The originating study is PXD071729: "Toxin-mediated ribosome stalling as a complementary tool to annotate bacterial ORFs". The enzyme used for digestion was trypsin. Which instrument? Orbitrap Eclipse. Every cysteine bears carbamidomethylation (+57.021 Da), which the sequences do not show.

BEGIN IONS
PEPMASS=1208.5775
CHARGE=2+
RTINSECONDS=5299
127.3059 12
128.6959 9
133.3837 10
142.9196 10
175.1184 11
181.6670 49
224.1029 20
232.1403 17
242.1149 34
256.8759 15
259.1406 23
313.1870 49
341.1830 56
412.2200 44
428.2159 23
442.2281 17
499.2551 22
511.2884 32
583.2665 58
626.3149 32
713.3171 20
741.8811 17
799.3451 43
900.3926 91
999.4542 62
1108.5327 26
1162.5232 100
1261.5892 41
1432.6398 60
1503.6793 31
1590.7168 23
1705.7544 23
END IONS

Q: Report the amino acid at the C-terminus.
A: Arginine (R)

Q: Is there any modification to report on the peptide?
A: None to report.

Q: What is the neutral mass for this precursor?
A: It is 2415.140 Da, since (m/z − 1.00728) × 2 gives that value.

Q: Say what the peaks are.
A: 175.1184: y1 +R; 232.1403: y2 +G; 583.2665: y5 +GMY; 799.3451: y7 +SE; 900.3926: y8 +T; 999.4542: y9 +V; 1162.5232: y10 +Y; 1261.5892: y11 +V; 1432.6398: y13 +GN; 1503.6793: y14 +A; 1590.7168: y15 +S; 1705.7544: y16 +D; 1108.5327: y22 2+; 442.2281: b5; 224.1029: internal-PSG-H2O; 242.1149: internal-PSG; 341.1830: internal-PSGV; 412.2200: internal-PSGVA; 511.2884: internal-PSGVAV

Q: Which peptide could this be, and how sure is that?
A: {"LSPSGVAVDSAGNVYVTSEGMYGR": "99%"}

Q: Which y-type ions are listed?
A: y1, y2, y5, y7, y8, y9, y10, y11, y13, y14, y15, y16 and y22.

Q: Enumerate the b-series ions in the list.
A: b5.

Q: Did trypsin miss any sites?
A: None were missed.